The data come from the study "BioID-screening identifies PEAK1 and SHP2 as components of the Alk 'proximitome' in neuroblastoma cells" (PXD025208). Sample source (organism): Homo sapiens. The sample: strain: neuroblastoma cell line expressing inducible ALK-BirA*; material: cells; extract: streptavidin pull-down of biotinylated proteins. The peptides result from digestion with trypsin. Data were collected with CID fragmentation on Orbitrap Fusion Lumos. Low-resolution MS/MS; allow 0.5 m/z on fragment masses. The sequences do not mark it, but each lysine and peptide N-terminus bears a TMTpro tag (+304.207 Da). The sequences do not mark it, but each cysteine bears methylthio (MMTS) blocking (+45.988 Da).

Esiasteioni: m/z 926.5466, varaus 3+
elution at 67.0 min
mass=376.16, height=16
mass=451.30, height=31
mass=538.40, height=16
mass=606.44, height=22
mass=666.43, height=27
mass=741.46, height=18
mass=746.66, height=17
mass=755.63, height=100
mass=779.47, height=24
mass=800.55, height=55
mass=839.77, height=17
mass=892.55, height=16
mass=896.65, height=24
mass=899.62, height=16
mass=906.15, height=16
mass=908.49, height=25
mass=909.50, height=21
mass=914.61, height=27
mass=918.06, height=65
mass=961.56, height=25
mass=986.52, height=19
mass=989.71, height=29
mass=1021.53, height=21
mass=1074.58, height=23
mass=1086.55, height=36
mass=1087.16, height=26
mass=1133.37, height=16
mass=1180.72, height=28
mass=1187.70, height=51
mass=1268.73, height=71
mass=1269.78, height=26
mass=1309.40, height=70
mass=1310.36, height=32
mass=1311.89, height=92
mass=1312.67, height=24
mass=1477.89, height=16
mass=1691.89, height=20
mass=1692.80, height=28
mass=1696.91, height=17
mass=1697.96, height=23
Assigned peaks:
m/z 451.30: y1
m/z 800.55: y4
m/z 899.62: y5
m/z 986.52: y6
m/z 1268.73: y9
m/z 1086.55: y15^2
m/z 1180.72: y17^2
m/z 606.44: b3
m/z 755.63: b9^2
m/z 839.77: b11^2
m/z 896.65: b12^2
m/z 989.71: b14^2
m/z 892.55: y11-H2O^2
m/z 746.66: b9-H2O^2
m/z 1269.78: y9 iso1
Peptide call: LSTPSSVTKPANSVFTTK
Posterior probability: 90%
Formula: C106[13C]21H212N24[15N]6O37 | Monoisotopic mass: 2776.6156 Da | Matched intensity: 41% | Cleavages seen: 8 of 17 | Protein: Zinc finger CCCH-type antiviral protein 1 (ZC3HAV1, Q7Z2W4) | Protein's organism: Homo sapiens